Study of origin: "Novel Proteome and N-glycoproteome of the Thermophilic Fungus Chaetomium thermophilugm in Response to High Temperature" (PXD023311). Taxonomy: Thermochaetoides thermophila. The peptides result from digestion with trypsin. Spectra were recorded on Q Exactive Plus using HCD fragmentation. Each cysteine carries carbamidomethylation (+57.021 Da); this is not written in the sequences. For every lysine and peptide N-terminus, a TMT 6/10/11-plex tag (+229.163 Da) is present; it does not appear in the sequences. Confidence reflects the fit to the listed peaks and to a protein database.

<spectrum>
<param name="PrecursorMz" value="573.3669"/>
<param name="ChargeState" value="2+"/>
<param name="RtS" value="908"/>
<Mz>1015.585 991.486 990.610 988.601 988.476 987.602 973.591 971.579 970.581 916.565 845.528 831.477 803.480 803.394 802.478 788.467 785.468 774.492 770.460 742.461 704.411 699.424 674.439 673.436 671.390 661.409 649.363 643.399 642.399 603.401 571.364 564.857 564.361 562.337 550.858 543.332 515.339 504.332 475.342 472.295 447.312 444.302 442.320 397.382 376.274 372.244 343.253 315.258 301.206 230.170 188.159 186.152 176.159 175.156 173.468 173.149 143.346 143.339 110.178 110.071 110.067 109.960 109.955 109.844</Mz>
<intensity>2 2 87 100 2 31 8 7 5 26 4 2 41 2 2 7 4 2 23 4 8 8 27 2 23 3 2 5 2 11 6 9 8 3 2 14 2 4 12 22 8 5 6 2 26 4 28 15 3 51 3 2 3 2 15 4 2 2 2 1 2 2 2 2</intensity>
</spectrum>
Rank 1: LVEAGAK
ID confidence: very high
Modified residues: only the fixed ones; Formula: C46[13C]8H94N10[15N]2O14; Precursor error: -2.5 ppm; Intensity explained: 35%; Bond coverage: 6 of 6; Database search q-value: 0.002; Taxon: Chaetomium thermophilum; Measured neutral mass: 1144.719 Da; Stretches of unproven order: none
Fragment annotation: 230.170: intact tag | 315.258: a1 | 343.253: b1 | 376.274: y1 | 442.320: b2 | 447.312: y2 | 504.332: y3 | 564.361: precursor-H2O++ | 564.857: precursor-NH3++ | 571.364: b3 | 642.399: b4 | 699.424: b5 | 704.411: y5 | 742.461: a6 | 770.460: b6 | 785.468: y6-H2O | 803.480: y6